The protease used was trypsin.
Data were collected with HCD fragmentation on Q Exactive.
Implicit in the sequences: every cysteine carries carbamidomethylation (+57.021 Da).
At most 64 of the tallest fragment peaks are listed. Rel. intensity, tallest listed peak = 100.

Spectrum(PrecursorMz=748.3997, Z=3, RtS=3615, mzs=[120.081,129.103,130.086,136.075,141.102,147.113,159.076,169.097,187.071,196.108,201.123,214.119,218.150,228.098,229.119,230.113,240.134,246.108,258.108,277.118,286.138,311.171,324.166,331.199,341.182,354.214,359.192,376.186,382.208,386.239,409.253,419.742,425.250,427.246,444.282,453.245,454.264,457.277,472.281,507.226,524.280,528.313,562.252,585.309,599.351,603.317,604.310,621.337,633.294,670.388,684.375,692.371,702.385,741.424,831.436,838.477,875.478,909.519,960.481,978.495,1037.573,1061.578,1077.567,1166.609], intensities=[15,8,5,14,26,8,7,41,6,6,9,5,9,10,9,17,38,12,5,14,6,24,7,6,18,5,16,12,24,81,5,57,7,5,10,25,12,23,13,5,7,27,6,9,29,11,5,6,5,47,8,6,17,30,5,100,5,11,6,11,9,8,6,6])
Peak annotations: y1 (147.113), y2 (218.150), y4 (386.239), y5 (457.277), y6 (528.313), y7 (599.351), y8 (670.388), y9 (741.424), y10 (838.477), y10++ (419.742), y11 (909.519), y13 (1037.573), y14 (1166.609), b2 (159.076), b3 (246.108), b4 (359.192), b5 (472.281), b6 (603.317), b7 (702.385), b9 (978.495), b10 (1077.567), y1-H2O (129.103), y1-NH3 (130.086), y2-NH3 (201.123), b3-H2O (228.098), b4-H2O (341.182), b5-H2O (454.264), b6-H2O (585.309), b7-H2O (684.375), b8-H2O (831.436), b9-H2O (960.481), a4 (331.199), a5 (444.282), int. AP-CO (141.102), int. AP (169.097), int. EG (187.071), int. AAA (214.119), int. EV (229.119), int. AAP (240.134), int. EGA (258.108), int. FE (277.118), int. VEG (286.138), int. AAPA (311.171), int. VFE (376.186), int. PAAAA (382.208), int. PAAAAA (453.245), int. MVFE (507.226), F immonium (120.081)
Putative IDs:
#1 TGSLIMVFEVEGAAPAAAAAPAAK, 0.99
Precursor error: +4.7 ppm
Share of listed intensity explained: 89%
Cleavages seen: 19 of 23
Measured neutral mass: 2242.177 Da
Residues the ladder does not order: T1-G2, F8-E9, G12-A13, P21-A22